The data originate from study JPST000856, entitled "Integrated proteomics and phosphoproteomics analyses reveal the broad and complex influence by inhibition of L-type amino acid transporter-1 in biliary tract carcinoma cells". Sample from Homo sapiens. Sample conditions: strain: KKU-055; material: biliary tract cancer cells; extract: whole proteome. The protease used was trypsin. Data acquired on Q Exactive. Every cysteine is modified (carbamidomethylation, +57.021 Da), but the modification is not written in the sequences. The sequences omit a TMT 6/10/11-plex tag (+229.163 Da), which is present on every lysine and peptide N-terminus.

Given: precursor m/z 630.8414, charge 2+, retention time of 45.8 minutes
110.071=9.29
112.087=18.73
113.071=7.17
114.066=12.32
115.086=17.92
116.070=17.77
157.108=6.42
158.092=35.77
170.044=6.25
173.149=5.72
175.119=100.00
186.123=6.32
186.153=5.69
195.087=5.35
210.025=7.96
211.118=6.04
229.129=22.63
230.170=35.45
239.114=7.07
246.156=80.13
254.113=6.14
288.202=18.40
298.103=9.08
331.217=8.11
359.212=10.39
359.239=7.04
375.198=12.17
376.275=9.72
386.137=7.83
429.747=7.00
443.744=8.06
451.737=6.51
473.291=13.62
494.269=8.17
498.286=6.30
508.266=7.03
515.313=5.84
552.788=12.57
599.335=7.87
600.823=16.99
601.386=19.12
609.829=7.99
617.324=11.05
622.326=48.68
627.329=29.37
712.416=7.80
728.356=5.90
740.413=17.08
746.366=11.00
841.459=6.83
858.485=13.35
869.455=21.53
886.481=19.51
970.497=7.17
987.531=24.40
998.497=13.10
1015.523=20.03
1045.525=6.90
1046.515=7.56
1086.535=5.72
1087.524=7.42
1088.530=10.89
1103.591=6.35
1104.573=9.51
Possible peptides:
- ERELEEAR [very strong, 99%]
PTMs: only the fixed ones
Elemental formula: C49[13C]4H90N15[15N]O19
Theoretical neutral mass: 1259.6673 Da
Precursor error: +0.8 ppm
Intensity explained: 64%
Backbone bonds with an ion: 6 of 7
Peaks accounted for: 175.12 (y1) | 246.16 (y2) | 622.33 (parent-NH3++) | 158.09 (y1-NH3) | 230.17 (tag ion) | 627.33 (b3-NH3) | 987.53 (a6) | 229.13 (y2-NH3) | 869.46 (b5-NH3) | 1015.52 (b6) | 886.48 (b5) | 112.09 (Imm-R-NH3) | 740.41 (b4-NH3) | 858.49 (a5) | 998.50 (b6-NH3) | 375.20 (y3) | 617.32 (y5) | 746.37 (y6) | 359.21 (b1) | 331.22 (a1) | 443.74 (b5++) | 508.27 (b6++) | 451.74 (y7++) | 157.11 (y1-H2O) | 498.29 (b2-NH3) | 728.36 (y6-H2O) | 515.31 (b2)